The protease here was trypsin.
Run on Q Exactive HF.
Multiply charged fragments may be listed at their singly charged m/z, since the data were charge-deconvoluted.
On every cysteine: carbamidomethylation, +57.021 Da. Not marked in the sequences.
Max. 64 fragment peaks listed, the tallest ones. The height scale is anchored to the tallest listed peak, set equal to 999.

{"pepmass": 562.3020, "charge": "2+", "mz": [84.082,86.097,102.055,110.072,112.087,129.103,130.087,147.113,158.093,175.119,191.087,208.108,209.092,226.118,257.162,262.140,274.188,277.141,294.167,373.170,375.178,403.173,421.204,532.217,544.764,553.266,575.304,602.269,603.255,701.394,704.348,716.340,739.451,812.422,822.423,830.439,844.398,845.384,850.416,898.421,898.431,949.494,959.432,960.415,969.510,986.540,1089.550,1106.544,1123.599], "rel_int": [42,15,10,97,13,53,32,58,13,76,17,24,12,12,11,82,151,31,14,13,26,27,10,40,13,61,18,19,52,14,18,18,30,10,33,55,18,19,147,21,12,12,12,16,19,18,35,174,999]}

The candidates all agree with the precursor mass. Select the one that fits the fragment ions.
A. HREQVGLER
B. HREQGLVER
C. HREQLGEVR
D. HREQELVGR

Selected: C, HREQLGEVR. Matches (b and y ions) = 6 for A, 6 for B, 8 for C and 6 for D.

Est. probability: 99%
Assigned peaks:
imm L/I 86.097
imm E 102.055
imm H 110.072
imm R-17 112.087
y1-17 158.093
y1 175.119
y2-17 257.162
y2 274.188
b2-17 277.141
b2 294.167
y6 701.394
b6-17 704.348
y7-18 812.422
a7 822.423
y7 830.439
b7 850.416
b8 949.494
y8-17 969.510
y8 986.540
precursor 1123.599